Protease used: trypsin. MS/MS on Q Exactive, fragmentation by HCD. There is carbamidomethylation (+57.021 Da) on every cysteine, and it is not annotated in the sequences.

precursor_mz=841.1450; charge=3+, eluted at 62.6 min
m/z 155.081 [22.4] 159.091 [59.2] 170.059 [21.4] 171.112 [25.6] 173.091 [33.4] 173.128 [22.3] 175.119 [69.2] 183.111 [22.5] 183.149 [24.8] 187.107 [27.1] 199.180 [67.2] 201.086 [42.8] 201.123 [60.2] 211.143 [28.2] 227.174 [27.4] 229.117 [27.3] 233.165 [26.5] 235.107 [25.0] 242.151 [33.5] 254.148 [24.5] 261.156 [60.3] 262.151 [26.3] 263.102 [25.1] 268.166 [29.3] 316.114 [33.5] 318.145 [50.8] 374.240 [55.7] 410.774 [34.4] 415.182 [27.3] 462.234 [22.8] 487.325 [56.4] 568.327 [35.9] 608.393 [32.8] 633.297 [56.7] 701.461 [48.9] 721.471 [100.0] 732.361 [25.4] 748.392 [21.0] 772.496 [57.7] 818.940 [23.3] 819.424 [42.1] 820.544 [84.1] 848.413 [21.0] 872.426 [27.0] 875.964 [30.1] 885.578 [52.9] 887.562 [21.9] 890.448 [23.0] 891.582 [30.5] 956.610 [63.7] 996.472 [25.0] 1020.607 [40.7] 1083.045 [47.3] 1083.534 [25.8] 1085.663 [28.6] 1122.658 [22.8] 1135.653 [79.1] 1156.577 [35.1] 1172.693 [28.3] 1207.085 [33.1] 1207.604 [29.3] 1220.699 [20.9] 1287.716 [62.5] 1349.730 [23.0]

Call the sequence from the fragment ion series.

The precursor ion (m/z 841.1450, charge 3+) has a neutral mass of 2520.413 Da.

y ladder, starting at 19.018 for water plus a proton, read from the C-terminus:
y2 261.156: +242.138 = tentatively E + L/I, or K + N, order unknown
y3 374.240: +113.084 = L/I
y4 487.325: +113.085 = L/I
y6 701.461: +214.136 = tentatively L/I + T, order unknown
y7 772.496: +71.035 = A
y8 885.578: +113.082 = L/I
y9 956.610: +71.032 = A
y10 1085.663: +129.053 = E
y11 1172.693: +87.030 = S
y12 1287.716: +115.023 = D
Subtract the last y ion from the whole peptide (MH+): 1233.70 = a stretch of undetermined residues

b-ion series, N-terminus onward, starting at 1.007 (a proton):
b? 608.393: +607.386 = a stretch of undetermined residues
b? 721.471: +113.078 = L/I
b? 820.544: +99.073 = V
b? 891.582: +71.038 = A
b? 1020.607: +129.025 = E
b? 1135.653: +115.046 = D
b? 1349.730: +214.077 = tentatively D + V, order unknown

Between the cleavages of b 1135.653 and y 1287.716, by the precursor mass: 99.06 = V

That gives [607.386]LVAEDVDSEALA[214.136]LL[242.138]; these steps do not settle the rest. Each L may be isoleucine.

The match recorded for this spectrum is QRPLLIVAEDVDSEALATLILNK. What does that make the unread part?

607.386 Da is QRPLL, whose residues add up to 607.381.
214.136 Da is TL, whose residues add up to 214.132.
242.138 Da is NK, whose residues add up to 242.138.
Total: 2520.416 Da calculated, 2520.413 Da from the precursor.

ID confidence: 99%
Identified fragments:
155.081	int. AT-H2O
171.112	int. VA
173.091	int. AT
183.149	int. PL-CO
199.180	int. LL-CO
201.086	int. AE
211.143	int. PL
227.174	int. LL
261.156	y2
316.114	int. AED
374.240	y3
410.774	b7^2+
415.182	int. VAED
487.325	y4
568.327	b10^2+
608.393	b5
701.461	y6
721.471	b6
772.496	y7
818.940	b15^2+
820.544	b7
885.578	y8
891.582	b8
956.610	y9
1020.607	b9
1085.663	y10
1135.653	b10
1172.693	y11
1287.716	y12
1349.730	b12